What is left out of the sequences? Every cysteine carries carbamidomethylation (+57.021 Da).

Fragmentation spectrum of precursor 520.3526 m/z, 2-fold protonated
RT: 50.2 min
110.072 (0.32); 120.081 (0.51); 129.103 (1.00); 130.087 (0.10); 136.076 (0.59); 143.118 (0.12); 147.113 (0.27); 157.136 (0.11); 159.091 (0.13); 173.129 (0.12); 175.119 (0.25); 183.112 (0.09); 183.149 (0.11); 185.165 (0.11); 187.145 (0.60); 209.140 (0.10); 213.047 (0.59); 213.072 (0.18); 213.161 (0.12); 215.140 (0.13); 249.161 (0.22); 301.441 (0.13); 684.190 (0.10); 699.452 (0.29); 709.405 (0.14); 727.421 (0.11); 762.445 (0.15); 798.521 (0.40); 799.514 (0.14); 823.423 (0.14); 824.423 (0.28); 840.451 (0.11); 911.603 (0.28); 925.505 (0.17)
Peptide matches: {"KLVLQLGLR": "90%"}
Mods: none | Formula: C48H90N14O11 | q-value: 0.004
Fragment ions: 175.119 -> y1; 699.452 -> y6; 798.521 -> y7; 911.603 -> y8

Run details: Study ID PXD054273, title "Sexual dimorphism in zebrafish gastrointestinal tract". This one is from Danio rerio. Sample details: material: gastrointestinal tract. Enzymatic digestion was performed using trypsin. Instrument and fragmentation method: Q Exactive HF, HCD.